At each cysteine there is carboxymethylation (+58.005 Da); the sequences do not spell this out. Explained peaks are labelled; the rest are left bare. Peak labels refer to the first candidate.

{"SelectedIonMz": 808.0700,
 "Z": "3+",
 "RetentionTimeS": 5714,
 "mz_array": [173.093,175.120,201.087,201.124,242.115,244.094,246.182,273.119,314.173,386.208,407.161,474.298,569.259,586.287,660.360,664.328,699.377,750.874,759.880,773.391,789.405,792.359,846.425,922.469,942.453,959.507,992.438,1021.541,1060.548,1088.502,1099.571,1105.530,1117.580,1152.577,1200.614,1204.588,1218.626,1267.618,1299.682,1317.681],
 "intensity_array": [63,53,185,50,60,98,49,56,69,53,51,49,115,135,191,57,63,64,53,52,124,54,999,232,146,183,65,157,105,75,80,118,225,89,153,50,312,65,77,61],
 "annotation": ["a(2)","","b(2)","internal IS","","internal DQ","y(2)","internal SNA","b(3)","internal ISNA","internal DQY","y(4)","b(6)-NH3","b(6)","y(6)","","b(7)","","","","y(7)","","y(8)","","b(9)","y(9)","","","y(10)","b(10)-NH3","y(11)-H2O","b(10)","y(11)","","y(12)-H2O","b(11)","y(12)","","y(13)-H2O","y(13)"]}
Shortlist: {"AEISNAIDQYVTGTIGEGEDLVK": "near certain, 99%"}
Chemical formula: C104H168N26O40
Monoisotopic mass: 2421.1911 Da
Precursor mass error: -1.2 ppm
Explained intensity: 80%
Taxon: Mus musculus
Observed mass: 2421.188 Da
Order not shown by the fragments: A1-E2, S4-A6, D8-Q9, G18-E19, D20-L21, V22-K23

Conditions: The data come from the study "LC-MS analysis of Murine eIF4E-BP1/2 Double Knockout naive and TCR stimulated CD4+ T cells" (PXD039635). Material from Mus musculus was analysed. Sorted naive CD4+ T cells lysed in RIPA, run into a stacking gel band, reduced, alkylated, trypsin digested; nanoLC (C18, 3 h gradient) on Orbitrap Fusion, HCD. Experimental condition: material: CD4+ T cells. Enzyme: trypsin. Recorded on Orbitrap Fusion.